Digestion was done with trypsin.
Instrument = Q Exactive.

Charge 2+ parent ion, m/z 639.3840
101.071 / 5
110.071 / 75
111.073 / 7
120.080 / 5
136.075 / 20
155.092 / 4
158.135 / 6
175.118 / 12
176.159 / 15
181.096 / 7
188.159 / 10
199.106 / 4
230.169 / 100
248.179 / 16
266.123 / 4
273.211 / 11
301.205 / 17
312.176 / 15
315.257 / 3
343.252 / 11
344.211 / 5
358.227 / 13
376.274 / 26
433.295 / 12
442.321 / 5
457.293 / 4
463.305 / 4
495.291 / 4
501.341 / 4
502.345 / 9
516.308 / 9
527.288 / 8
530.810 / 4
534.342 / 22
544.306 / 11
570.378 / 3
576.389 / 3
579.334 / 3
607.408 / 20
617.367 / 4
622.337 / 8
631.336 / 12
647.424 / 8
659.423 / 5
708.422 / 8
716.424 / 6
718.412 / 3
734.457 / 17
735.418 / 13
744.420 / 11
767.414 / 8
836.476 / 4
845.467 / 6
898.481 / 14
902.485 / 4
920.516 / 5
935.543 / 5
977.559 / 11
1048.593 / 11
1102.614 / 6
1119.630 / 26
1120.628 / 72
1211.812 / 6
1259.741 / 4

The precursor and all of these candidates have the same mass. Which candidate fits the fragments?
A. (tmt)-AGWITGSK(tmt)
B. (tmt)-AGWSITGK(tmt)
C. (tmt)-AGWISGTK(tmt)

(tmt)-AGWSITGK(tmt), listed as B.

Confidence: 0.99
Peaks accounted for:
230.169,tag ion
273.211,a1
301.205,b1
358.227,b2
376.274,y1
433.295,y2
516.308,a3
534.342,y3
544.306,b3
631.336,b4
647.424,y4
716.424,a5
734.457,y5
744.420,b5
845.467,b6
902.485,b7
977.559,y7